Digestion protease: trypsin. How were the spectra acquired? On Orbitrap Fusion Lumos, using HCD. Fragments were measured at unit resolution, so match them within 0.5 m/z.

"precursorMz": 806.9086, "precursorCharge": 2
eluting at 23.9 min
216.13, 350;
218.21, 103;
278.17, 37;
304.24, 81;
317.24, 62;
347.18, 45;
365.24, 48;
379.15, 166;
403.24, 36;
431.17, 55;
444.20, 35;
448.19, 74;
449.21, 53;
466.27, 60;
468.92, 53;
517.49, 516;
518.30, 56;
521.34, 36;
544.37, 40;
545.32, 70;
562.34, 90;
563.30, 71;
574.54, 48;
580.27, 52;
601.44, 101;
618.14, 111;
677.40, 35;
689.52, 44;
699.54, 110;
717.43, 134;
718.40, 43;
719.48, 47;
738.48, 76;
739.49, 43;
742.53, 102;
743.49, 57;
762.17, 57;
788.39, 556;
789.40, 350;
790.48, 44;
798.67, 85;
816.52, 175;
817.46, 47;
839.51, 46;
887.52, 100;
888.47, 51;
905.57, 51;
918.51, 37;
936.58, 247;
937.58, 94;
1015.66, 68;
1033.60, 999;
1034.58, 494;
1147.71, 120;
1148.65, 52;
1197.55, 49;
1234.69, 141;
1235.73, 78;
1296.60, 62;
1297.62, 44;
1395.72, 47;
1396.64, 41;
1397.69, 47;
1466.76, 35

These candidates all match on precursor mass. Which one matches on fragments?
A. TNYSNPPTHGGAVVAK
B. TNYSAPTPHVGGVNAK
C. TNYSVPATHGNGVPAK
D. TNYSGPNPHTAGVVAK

A, that is, TNYSNPPTHGGAVVAK.

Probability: 99%
Peak labels: 216.13 b2; 218.21 y2; 317.24 y3; 379.15 b3; 448.19 b4-H2O; 466.27 b4; 468.92 y10²⁺; 517.49 y11²⁺; 544.37 y6; 562.34 b5-H2O; 574.54 y12²⁺; 580.27 b5; 601.44 y7; 618.14 y13²⁺; 677.40 b6; 699.54 y14²⁺; 738.48 y8; 739.49 y8 iso1; 839.51 y9; 918.51 y10-H2O; 936.58 y10; 937.58 y10 iso1; 1015.66 y11-H2O; 1033.60 y11; 1034.58 y11 iso1; 1147.71 y12; 1148.65 y12 iso1; 1197.55 b12; 1234.69 y13; 1235.73 y13 iso1; 1296.60 b13; 1297.62 b13 iso1; 1395.72 b14; 1396.64 b14 iso1; 1397.69 y14; 1466.76 b15